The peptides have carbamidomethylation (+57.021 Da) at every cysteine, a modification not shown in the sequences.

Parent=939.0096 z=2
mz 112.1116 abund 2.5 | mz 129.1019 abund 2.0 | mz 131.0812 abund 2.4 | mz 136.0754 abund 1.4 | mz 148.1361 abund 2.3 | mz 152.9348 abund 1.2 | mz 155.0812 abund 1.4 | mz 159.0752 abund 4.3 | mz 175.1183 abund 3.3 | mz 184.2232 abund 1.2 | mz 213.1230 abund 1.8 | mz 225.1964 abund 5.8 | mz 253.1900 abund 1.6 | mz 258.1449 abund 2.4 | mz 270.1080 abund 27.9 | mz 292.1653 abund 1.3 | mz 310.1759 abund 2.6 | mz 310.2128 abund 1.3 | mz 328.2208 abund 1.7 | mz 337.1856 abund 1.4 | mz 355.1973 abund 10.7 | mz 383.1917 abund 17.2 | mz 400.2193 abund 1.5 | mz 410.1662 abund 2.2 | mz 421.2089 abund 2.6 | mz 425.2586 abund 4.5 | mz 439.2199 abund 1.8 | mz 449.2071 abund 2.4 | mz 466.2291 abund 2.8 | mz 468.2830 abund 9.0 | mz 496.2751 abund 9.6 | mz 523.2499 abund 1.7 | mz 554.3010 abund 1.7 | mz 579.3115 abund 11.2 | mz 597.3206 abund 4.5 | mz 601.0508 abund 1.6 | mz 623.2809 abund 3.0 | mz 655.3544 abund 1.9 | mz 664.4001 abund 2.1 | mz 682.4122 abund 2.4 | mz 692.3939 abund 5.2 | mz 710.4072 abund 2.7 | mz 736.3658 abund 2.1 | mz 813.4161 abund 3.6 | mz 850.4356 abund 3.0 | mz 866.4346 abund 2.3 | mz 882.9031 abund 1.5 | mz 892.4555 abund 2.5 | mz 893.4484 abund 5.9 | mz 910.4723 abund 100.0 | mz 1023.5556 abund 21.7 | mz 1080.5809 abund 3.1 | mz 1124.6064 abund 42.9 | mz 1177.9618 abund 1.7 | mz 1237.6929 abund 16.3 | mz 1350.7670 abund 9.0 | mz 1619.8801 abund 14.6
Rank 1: SAVPGDLLTLPGTTEHLR
Reliability: 0.99
Modified residues: none
Chemical formula: C82H137N23O27
Calculated mass: 1876.0054 Da
Precursor mass error: -0.4 ppm
Explained intensity: 78%
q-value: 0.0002
Stretches of unproven order: S1-A2, G5-D6, G12-T13, H16-L17
Explained peaks:
mz 112.1116 abund 2.5 [n/a] | mz 129.1019 abund 2.0 [n/a] | mz 131.0812 abund 2.4 [a2] | mz 136.0754 abund 1.4 [n/a] | mz 148.1361 abund 2.3 [n/a] | mz 152.9348 abund 1.2 [n/a] | mz 155.0812 abund 1.4 [PG internal] | mz 159.0752 abund 4.3 [b2] | mz 175.1183 abund 3.3 [y1] | mz 184.2232 abund 1.2 [n/a] | mz 213.1230 abund 1.8 [n/a] | mz 225.1964 abund 5.8 [n/a] | mz 253.1900 abund 1.6 [n/a] | mz 258.1449 abund 2.4 [b3] | mz 270.1080 abund 27.9 [PGD internal] | mz 292.1653 abund 1.3 [n/a] | mz 310.1759 abund 2.6 [n/a] | mz 310.2128 abund 1.3 [LLT-H2O internal] | mz 328.2208 abund 1.7 [LLT internal] | mz 337.1856 abund 1.4 [b4-H2O] | mz 355.1973 abund 10.7 [b4] | mz 383.1917 abund 17.2 [PGDL internal] | mz 400.2193 abund 1.5 [n/a] | mz 410.1662 abund 2.2 [n/a] | mz 421.2089 abund 2.6 [n/a] | mz 425.2586 abund 4.5 [y3] | mz 439.2199 abund 1.8 [n/a] | mz 449.2071 abund 2.4 [n/a] | mz 466.2291 abund 2.8 [n/a] | mz 468.2830 abund 9.0 [n/a] | mz 496.2751 abund 9.6 [PGDLL internal] | mz 523.2499 abund 1.7 [n/a] | mz 554.3010 abund 1.7 [y4] | mz 579.3115 abund 11.2 [n/a] | mz 597.3206 abund 4.5 [PGDLLT internal] | mz 601.0508 abund 1.6 [n/a] | mz 623.2809 abund 3.0 [PGTTEH internal] | mz 655.3544 abund 1.9 [y5] | mz 664.4001 abund 2.1 [n/a] | mz 682.4122 abund 2.4 [n/a] | mz 692.3939 abund 5.2 [n/a] | mz 710.4072 abund 2.7 [n/a] | mz 736.3658 abund 2.1 [n/a] | mz 813.4161 abund 3.6 [y7] | mz 850.4356 abund 3.0 [n/a] | mz 866.4346 abund 2.3 [n/a] | mz 882.9031 abund 1.5 [n/a] | mz 892.4555 abund 2.5 [y8-H2O] | mz 893.4484 abund 5.9 [y8-NH3] | mz 910.4723 abund 100.0 [y8] | mz 1023.5556 abund 21.7 [y9] | mz 1080.5809 abund 3.1 [n/a] | mz 1124.6064 abund 42.9 [y10] | mz 1177.9618 abund 1.7 [n/a] | mz 1237.6929 abund 16.3 [y11] | mz 1350.7670 abund 9.0 [y12] | mz 1619.8801 abund 14.6 [y15]

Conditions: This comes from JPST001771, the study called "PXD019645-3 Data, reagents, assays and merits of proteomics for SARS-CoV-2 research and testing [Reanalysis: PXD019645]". Conditions of this sample: material: cells. Proteolysis: trypsin. Acquisition was done on Orbitrap Fusion Lumos.